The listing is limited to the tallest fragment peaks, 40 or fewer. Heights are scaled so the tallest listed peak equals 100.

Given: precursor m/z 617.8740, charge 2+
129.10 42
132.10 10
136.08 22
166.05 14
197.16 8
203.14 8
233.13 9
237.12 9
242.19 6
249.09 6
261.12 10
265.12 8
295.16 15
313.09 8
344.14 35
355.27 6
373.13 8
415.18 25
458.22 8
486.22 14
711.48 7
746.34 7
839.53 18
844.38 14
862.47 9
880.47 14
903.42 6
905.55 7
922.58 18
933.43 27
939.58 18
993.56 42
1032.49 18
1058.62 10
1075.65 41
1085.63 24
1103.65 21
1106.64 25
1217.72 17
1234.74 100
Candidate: KLLDKLQTYL - 0.99
Mods: none
Precursor mass error: +0.1 ppm
Share of listed intensity explained: 52%
Bond coverage: 6 of 9
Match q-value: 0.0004
Neutral mass: 1233.733 Da
Fragment ions:
132.10	y1
136.08	Y immonium
242.19	b2
295.16	y2
355.27	b3
839.53	b7
862.47	y7-H2O
880.47	y7
922.58	b8-H2O
993.56	y8
1075.65	a9
1085.63	b9-H2O
1103.65	b9
1106.64	y9
1234.74	parent

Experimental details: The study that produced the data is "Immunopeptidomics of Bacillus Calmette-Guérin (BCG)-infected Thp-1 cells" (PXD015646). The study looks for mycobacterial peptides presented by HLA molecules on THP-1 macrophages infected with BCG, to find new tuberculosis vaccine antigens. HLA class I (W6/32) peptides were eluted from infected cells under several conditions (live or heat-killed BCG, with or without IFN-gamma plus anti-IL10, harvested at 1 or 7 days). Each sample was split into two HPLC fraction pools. Sample conditions: organism: Homo sapiens infected with Mycobacterium bovis BCG; strain: THP-1; material: macrophage-like cells (PMA-differentiated); treatment: infection with BCG-GFP; extract: HLA class I-bound peptides (W6/32 immunoprecipitation); fraction: pooled odd HPLC fractions. Protease treatment was omitted before the peptides were measured. For these measurements the instrument was Orbitrap Fusion Lumos.